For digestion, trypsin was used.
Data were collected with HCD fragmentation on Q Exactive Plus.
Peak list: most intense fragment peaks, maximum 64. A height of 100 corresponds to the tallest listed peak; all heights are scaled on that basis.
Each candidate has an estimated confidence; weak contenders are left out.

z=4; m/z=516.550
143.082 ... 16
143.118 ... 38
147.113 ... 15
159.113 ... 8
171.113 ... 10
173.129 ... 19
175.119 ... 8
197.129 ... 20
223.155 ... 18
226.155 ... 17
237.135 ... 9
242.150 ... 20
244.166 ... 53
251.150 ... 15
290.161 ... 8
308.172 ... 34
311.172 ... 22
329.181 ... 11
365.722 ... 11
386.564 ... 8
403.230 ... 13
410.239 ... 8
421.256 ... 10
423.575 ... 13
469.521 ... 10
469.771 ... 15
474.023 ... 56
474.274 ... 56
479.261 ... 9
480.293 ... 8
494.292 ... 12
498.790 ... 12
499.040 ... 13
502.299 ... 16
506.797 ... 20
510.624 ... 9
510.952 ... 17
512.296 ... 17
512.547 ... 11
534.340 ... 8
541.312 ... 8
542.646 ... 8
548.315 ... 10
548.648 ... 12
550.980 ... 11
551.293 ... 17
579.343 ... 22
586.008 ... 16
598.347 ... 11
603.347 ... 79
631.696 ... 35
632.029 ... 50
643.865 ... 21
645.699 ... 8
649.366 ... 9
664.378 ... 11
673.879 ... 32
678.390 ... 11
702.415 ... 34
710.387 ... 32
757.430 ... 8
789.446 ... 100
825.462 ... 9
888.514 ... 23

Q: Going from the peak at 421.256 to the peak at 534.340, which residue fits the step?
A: Taking the difference yields 113.084, in agreement with leucine or isoleucine (L/I), residue mass 113.084.

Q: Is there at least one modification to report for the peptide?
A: No reportable modification.

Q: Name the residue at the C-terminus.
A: Lysine, symbol K.

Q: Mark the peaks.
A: y_1 +K = 147.113, y_2 +P = 244.166, y_4 +VH = 480.293, y_6++ +IH = 365.722, y_8++ +KE = 494.292, y_10++ +AV = 579.343, y_10+++ = 386.564, y_11++ +E = 643.865, y_13+++ +DK = 510.624, y_14+++ +L = 548.315, y_15+++ +I = 586.008, y_16+++ +H = 631.696, y_16++++ = 474.023, y_17++++ +V = 498.790, b_2 +AV = 171.113, b_3 +H = 308.172, b_4 +I = 421.256, b_5 +L = 534.340, b_6 +D = 649.366, y_2-H2O = 226.155, b_3-H2O = 290.161, a_2 = 143.118, prec-NH3++++ = 512.296, int(HILD) = 479.261, y_16++++ isotope = 474.274, y_17++++ isotope = 499.040, prec-NH3++++ isotope = 512.547, y_14+++ isotope = 548.648, y_16+++ isotope = 632.029

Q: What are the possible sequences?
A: AVHILDKEAVKEIHVHPK
Probability correct: 99%
Likely interfering peptide: AAVSVTVVER (2+), giving b_2 = 143.082, y_1 = 175.119, b_3 = 242.150, b_4 = 329.181, y_3 = 403.230, y_4 = 502.299, y_5 = 603.347, y_6 = 702.415, y_7 = 789.446, y_8 = 888.514